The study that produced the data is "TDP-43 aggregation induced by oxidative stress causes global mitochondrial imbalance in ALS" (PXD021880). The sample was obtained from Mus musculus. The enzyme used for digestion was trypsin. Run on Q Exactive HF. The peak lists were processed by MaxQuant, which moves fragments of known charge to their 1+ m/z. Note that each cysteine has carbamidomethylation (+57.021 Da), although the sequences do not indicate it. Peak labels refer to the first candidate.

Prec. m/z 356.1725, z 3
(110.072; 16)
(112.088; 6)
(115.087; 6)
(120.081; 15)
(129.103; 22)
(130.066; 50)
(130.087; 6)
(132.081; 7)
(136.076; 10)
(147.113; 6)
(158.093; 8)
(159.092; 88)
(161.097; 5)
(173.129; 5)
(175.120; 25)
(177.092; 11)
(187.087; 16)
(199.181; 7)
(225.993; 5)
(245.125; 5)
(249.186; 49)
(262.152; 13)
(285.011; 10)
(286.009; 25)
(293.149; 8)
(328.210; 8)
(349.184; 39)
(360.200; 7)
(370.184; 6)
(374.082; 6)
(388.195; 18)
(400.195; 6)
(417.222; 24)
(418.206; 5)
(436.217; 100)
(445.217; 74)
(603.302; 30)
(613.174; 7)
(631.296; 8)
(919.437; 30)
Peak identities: y1 = 175.120, y2 = 262.152, y3 = 349.184, y4 = 436.217, b4 = 388.195, b5 = 445.217, b6 = 631.296, y1-NH3 = 158.093, y2-NH3 = 245.125, y4-H2O = 418.206, b4-H2O = 370.184, a4 = 360.200, a5 = 417.222, a6 = 603.302, imm R-NH3 = 112.088, imm W = 159.092
Rank 1: RSGSGWSSSR
Certainty: secure
Formula: C42H67N17O16 | Calculated mass: 1065.4952 Da | Error: +0.5 ppm | Matched intensity: 57% | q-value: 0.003 | Source protein: Hornerin (HRNR, Q86YZ3) | Protein's organism: Homo sapiens | Peptide ends: one end was not made by the enzyme